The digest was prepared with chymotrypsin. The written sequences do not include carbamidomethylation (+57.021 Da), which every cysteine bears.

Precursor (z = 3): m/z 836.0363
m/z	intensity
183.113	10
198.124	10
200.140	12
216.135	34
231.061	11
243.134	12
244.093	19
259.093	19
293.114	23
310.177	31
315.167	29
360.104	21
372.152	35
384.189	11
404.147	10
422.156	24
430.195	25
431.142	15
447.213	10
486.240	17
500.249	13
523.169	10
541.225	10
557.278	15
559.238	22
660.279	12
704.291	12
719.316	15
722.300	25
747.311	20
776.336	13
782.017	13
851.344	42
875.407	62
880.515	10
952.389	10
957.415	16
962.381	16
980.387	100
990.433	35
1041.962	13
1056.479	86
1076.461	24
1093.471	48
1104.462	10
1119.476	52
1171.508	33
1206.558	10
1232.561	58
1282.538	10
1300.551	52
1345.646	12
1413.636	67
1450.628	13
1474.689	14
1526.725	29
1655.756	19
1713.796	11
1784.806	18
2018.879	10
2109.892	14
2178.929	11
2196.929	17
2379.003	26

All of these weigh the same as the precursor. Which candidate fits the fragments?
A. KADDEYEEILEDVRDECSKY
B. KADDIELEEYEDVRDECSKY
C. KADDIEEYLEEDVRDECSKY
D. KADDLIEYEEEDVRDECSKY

Option A.

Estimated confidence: 0.99
Ions assigned:
183.113: b2-NH3
198.124: internal-SK-H2O
200.140: b2
216.135: internal-SK
231.061: internal-DD
243.134: internal-EI
259.093: internal-EE
293.114: internal-EY
310.177: y2
315.167: b3
360.104: internal-DDE
404.147: internal-EYE-H2O
422.156: internal-EYE
430.195: b4
431.142: internal-ADDE
500.249: internal-EDVR
523.169: internal-DDEY
541.225: b5-H2O
559.238: b5
704.291: b6-H2O
722.300: b6
851.344: b7
952.389: a8
957.415: y7
962.381: b8-H2O
980.387: b8
1056.479: y8
1093.471: b9
1171.508: y9
1206.558: b10
1282.538: y10-H2O
1300.551: y10
1413.636: y11
1450.628: b12
1526.725: y12
1655.756: y13
1784.806: y14
2109.892: b17
2178.929: b18-H2O
2196.929: b18